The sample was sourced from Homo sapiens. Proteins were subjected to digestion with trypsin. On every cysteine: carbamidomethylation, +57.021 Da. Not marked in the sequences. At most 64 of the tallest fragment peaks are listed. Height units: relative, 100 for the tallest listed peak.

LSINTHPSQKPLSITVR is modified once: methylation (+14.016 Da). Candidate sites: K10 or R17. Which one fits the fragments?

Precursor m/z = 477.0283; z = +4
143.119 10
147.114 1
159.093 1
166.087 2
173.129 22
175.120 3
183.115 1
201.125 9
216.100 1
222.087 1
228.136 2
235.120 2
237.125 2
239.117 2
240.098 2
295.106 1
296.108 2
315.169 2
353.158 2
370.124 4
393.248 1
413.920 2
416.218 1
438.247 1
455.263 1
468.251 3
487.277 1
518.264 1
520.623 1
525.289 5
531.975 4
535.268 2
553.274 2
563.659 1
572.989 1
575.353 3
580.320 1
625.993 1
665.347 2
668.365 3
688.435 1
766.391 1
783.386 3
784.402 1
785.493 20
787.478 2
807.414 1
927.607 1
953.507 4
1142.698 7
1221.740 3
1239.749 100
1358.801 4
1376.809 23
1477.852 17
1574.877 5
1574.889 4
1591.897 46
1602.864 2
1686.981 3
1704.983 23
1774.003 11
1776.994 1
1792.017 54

The modification is located at K10, i.e. LSINTHPSQK[Methyl]PLSITVR. Putting the modification on K10 matches y1 at 175.120, y5 at 575.353 and y7 at 785.493; putting it on R17 does not.

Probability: 90%
Interpreted peaks: 1239.749 [y11], 1792.017 [y16], 1591.897 [y14], 1704.983 [y15], 1376.809 [y12], 173.129 [a2], 785.493 [y7], 1477.852 [y13], 1774.003 [y16-H2O], 201.125 [b2], 1142.698 [y10], 1574.877 [y14-NH3], 1358.801 [y12-H2O], 1686.981 [y15-H2O], 175.120 [y1], 1221.740 [y11-H2O], 575.353 [y5], 413.920 [y11 3+], 239.117 [int(TH)], 353.158 [int(NTH)], 228.136 [int(IN)], 315.169 [int(SIN)], 235.120 [int(HP)], 393.248 [y7 2+], 927.607 [y8], 183.115 [b2-H2O], 455.263 [int(PSQK[Methyl])], 216.100 [int(NT)], 688.435 [y6], 416.218 [int(SINT)]